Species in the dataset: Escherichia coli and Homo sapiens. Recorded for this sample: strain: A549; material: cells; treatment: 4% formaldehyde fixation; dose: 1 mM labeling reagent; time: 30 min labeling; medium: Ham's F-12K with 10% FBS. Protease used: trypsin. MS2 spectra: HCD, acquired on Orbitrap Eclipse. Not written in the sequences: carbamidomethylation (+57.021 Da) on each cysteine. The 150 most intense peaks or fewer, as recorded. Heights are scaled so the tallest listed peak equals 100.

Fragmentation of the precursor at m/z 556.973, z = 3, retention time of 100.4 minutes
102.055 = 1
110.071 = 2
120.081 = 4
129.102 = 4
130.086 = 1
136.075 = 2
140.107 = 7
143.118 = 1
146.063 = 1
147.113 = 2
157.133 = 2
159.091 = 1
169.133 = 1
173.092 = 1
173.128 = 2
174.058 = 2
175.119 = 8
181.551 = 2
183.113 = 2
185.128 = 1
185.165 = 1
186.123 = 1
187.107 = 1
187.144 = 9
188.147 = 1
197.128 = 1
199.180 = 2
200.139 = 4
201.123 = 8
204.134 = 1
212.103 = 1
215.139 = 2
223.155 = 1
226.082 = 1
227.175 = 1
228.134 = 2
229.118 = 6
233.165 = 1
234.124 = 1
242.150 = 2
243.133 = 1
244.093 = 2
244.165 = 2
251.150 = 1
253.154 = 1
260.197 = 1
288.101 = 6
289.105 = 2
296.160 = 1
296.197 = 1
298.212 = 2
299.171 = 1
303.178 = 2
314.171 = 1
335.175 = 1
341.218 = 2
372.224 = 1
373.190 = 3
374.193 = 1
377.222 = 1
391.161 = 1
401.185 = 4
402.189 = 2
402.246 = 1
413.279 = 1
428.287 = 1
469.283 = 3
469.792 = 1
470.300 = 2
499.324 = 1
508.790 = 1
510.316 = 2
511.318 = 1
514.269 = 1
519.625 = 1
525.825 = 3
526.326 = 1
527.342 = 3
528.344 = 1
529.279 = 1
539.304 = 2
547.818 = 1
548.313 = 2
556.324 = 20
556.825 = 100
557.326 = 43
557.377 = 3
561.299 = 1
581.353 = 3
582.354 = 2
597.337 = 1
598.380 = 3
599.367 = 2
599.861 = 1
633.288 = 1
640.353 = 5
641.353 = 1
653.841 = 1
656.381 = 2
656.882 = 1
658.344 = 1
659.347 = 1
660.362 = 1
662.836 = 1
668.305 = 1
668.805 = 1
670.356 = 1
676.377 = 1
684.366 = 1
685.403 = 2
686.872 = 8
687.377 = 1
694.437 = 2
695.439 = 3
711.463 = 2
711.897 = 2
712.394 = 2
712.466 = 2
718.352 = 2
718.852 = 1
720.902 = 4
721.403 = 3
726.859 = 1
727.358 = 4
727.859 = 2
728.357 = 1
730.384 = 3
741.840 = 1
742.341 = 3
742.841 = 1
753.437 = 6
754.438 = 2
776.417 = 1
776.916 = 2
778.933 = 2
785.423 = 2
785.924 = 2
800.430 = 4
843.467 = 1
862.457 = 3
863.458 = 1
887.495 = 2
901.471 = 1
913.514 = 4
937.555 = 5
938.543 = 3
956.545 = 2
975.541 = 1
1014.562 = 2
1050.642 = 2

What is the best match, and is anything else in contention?
VEENFLK(prop)LTHVQR (very likely, 90%)

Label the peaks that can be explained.
201.12,a2
175.12,y1
229.12,b2
753.44,y6
937.56,y7
640.35,y5
120.08,immonium F
720.90,y11(2+)
721.40,y11(2+) M+1
469.28,y7(2+)
525.83,y8(2+)
785.92,y12(2+) M+1
656.38,y10(2+)
785.42,y12(2+)
1050.64,y8
539.30,y4
110.07,immonium H
754.44,y6 M+1
712.39,y11-NH3(2+)
711.90,y11-H2O(2+)
303.18,y2
776.92,y12-NH3(2+)
402.25,y3
391.16,internal ENF
776.42,y12-H2O(2+)
102.06,immonium E
526.33,y8(2+) M+1
641.35,y5 M+1
656.88,y10(2+) M+1
377.22,y6(2+)

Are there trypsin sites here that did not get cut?
Missed cleavages: none.

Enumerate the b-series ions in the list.
b2.

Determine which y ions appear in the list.
y1, y2, y3, y4, y5, y6, y7, y8, y10, y11 and y12.